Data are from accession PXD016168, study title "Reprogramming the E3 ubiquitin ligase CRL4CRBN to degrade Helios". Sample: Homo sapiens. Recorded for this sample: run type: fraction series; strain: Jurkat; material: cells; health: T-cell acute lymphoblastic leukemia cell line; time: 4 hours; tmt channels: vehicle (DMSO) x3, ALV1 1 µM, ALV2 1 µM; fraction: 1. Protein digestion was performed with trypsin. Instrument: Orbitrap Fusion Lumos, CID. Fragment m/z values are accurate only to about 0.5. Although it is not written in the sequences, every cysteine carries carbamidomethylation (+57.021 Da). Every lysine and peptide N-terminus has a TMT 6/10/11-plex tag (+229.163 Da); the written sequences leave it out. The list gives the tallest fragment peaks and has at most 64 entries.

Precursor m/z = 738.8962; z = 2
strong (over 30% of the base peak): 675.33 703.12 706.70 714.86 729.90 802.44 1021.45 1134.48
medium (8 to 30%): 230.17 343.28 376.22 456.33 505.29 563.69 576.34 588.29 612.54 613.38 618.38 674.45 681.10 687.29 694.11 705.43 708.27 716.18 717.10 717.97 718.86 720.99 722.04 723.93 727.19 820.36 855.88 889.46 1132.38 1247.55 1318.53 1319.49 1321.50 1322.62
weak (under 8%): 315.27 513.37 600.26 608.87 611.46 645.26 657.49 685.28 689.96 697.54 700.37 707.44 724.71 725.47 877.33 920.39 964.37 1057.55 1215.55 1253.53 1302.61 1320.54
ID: LLGSSDSPASASR
P(correct): 99%
Competing matches: none
Matched intensity: 41%
Backbone bonds with an ion: 10 of 12
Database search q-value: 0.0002
Source protein: Serine/threonine-protein kinase Nek4 (NEK4, P51957)
Species: Homo sapiens
Stretches of unproven order: P8-A9, S10-A11
Peak assignments: 588.29: y6; 675.33: y7; 877.33: y9; 964.37: y10; 1021.45: y11; 1134.48: y12; 343.28: b1; 456.33: b2; 513.37: b3; 600.26: b4; 687.29: b5; 802.44: b6; 889.46: b7; 1057.55: b9; 1215.55: b11; 1302.61: b12; 315.27: a1; 729.90: p-H2O^2+